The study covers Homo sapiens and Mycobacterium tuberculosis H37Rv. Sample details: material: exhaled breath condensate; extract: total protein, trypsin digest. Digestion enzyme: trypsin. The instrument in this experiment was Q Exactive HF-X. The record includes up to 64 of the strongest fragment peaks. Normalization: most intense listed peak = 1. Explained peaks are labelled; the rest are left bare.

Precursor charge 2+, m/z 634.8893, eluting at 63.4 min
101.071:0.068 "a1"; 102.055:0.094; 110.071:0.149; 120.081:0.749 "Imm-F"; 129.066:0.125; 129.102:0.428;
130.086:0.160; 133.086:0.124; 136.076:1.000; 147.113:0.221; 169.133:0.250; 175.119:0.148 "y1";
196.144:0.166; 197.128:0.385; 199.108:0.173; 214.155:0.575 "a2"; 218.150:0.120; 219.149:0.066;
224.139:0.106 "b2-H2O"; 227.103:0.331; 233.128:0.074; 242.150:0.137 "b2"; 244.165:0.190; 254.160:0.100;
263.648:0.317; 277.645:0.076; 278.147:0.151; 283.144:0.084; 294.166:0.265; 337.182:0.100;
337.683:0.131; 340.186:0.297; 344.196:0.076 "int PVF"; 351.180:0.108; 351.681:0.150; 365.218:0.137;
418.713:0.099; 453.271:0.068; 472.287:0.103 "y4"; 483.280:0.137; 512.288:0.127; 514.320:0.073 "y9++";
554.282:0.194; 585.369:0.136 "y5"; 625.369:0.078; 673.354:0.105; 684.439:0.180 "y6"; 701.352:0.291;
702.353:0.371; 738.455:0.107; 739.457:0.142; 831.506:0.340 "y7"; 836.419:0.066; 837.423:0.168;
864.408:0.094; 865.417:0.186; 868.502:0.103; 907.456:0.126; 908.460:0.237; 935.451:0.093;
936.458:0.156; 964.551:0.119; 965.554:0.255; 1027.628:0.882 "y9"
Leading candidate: QIPVFVLTPVR
Chance of being right: 99%
Chemical formula: C61H101N15O14
Error: -0.9 ppm
Cleavages seen: 6 of 10
Source protein: F420H(2)-dependent quinone reductase Rv1558 (Rv1558, P9WP11)
Organism: Mycobacterium tuberculosis
Observed mass: 1267.764 Da
Residues the ladder does not order: Q1-I2, P3-V4, T8-V10